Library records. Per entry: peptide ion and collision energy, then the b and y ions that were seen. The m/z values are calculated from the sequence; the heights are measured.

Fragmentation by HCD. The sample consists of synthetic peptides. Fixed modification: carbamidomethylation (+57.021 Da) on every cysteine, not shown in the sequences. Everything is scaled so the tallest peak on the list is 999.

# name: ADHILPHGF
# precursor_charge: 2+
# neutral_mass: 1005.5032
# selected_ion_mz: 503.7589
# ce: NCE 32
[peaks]
166.086(240) [y1+]
187.071(30) [b2+]
223.108(220) [y2+]
324.130(999) [b3+]
324.179(40) [b6++]
360.167(539) [y3+]
392.709(330) [b7++]
410.727(729) [y7++]
421.219(220) [b8++]
437.214(380) [b4+]
457.219(559) [y4+]
468.240(210) [y8++]
550.298(400) [b5+]
570.303(320) [y5+]
647.351(250) [b6+]
683.388(250) [y6+]
784.410(40) [b7+]
820.446(60) [y7+]

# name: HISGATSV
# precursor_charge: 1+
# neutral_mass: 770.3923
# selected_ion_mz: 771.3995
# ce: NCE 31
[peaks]
251.150(999) [b2+]
338.182(150) [b3+]
395.204(140) [b4+]
466.241(320) [b5+]
521.257(70) [y6+]
567.289(190) [b6+]
654.321(140) [b7+]

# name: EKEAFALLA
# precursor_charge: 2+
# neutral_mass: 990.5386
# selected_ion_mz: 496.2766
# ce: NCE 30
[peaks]
203.139(876) [y2+]
258.145(70) [b2+]
387.187(53) [b3+]
395.211(35) [b7++]
458.225(53) [b4+]
605.293(53) [b5+]
676.330(421) [b6+]
789.414(999) [b7+]
902.498(70) [b8+]